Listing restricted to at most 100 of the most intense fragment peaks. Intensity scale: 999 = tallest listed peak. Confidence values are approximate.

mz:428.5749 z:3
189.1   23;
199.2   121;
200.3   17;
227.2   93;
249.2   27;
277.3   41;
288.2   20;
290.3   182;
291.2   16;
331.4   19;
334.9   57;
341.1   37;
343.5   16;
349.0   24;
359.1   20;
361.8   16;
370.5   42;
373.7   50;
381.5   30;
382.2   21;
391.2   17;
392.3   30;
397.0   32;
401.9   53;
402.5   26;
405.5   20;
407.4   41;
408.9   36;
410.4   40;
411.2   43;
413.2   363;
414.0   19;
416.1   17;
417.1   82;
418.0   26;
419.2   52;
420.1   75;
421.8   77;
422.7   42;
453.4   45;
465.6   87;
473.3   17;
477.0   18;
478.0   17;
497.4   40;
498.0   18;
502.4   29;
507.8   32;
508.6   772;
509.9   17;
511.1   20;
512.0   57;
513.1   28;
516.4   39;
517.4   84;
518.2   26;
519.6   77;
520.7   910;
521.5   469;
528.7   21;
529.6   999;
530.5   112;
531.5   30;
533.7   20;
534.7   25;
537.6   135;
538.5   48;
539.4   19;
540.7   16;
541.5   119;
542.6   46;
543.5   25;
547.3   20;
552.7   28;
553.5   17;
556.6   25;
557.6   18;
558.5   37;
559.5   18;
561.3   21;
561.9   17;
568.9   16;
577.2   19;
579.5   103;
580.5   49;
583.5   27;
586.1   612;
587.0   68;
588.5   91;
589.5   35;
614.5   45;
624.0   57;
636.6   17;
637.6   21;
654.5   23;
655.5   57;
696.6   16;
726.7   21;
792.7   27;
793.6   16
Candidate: LLQHGFADAIAK
Confidence: secure, 98%
PTMs: none
Chemical formula: C59H94N16O16
Matched intensity: 27%
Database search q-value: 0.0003
Observed mass: 1282.703 Da
Order not shown by the fragments: H4-F6, D8-K12
Identified fragments: a2 199.2, b2 227.2, y9++ 465.6, y5 517.4, y5 M+1 518.2, y10++ 529.6, y11++ 586.1, y6 588.5, y6 M+1 589.5

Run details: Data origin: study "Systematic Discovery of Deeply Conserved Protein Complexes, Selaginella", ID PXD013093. The biological material was derived from Selaginella moellendorffii. Sample details: run type: fraction series; material: green tissue; extract: native protein extract, size exclusion chromatography; fraction: SEC fraction 06. Protease: trypsin. Analysis was carried out on Orbitrap Fusion Lumos. Fragment m/z values are accurate only to about 0.5.